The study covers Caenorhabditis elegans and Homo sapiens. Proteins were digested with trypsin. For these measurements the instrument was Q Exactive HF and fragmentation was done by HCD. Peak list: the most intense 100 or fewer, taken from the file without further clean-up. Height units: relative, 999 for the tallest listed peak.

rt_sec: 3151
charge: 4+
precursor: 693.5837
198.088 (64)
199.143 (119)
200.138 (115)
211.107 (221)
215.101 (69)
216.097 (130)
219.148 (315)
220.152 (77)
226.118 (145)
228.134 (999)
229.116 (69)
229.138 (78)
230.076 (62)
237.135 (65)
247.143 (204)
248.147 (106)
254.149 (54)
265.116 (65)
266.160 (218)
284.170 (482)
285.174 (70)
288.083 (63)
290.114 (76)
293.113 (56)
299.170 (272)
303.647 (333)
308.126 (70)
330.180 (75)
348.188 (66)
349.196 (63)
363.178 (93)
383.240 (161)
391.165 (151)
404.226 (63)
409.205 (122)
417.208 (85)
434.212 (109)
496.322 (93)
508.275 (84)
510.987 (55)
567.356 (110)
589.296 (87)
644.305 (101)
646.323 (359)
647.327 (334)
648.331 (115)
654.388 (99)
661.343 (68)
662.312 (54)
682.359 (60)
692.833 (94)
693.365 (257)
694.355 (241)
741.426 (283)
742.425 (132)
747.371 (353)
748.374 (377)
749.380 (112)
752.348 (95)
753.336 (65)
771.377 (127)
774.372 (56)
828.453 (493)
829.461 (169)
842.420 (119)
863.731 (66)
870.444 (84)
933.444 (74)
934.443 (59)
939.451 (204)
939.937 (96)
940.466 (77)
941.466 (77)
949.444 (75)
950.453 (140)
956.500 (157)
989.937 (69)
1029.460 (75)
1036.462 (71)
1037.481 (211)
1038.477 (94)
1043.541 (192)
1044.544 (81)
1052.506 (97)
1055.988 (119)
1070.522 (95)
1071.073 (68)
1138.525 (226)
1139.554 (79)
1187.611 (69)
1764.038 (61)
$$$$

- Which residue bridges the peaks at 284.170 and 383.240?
  Subtraction gives 99.070, which matches the residue mass of valine (V) (99.068).

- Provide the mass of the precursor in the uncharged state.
  2770.306 Da, i.e. (m/z − 1.00728) × 4.

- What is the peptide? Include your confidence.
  {"LNAPQHPPVDVEDGDGSSQSSSALVHK": 0.99}

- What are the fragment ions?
  198.088: SQ-H2O internal
200.138: a2
211.107: b2-NH3
215.101: VD internal
216.097: SQ internal
226.118: PQ internal
228.134: b2
229.116: VE internal
229.138: b2 M+1
230.076: GDG internal
237.135: VH internal
266.160: y2-H2O
284.170: y2
285.174: y2 M+1
288.083: DGD internal
299.170: b3
363.178: PQH internal
383.240: y3
409.205: PPVD internal
434.212: APQH internal
496.322: y4
508.275: PPVDV internal
567.356: y5
644.305: b6-NH3
654.388: y6
661.343: b6
741.426: y7
742.425: y7 M+1
828.453: y8
829.461: y8 M+1
956.500: y9
1043.541: y10
1044.544: y10 M+1
1052.506: b10-NH3
1055.988: y21++
1138.525: b23++
1187.611: y12

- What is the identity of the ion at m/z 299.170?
  You are looking at b3 at m/z 299.170, which corresponds to the first 3 residues (LNA), charge 1+.

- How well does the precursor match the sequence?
  The calculated m/z comes out at 693.5862, for an error of -3.6 ppm.

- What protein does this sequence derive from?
  Junctophilin-1 (JPH1, Q9HDC5, Homo sapiens), residues 557 to 583.